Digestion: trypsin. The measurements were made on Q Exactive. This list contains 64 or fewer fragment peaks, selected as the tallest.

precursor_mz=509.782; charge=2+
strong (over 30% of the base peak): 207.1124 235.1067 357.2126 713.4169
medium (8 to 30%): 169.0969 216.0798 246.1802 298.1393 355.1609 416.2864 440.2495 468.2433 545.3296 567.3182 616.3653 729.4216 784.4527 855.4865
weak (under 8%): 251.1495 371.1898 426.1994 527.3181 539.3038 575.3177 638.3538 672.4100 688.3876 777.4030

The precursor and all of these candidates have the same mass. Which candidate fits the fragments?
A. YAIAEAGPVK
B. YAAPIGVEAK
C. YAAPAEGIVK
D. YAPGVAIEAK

The answer is C.

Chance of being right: 0.99
Peak assignments:
| m/z | ion |
|---|---|
| 246.1802 | y2 |
| 416.2864 | y4 |
| 545.3296 | y5 |
| 616.3653 | y6 |
| 713.4169 | y7 |
| 357.2126 | y7²⁺ |
| 784.4527 | y8 |
| 855.4865 | y9 |
| 235.1067 | b2 |
| 527.3181 | y5-H2O |
| 207.1124 | a2 |
| 169.0969 | int AP |
| 298.1393 | int PAE |
| 355.1609 | int PAEG |
| 371.1898 | int AEGI |
| 468.2433 | int PAEGI |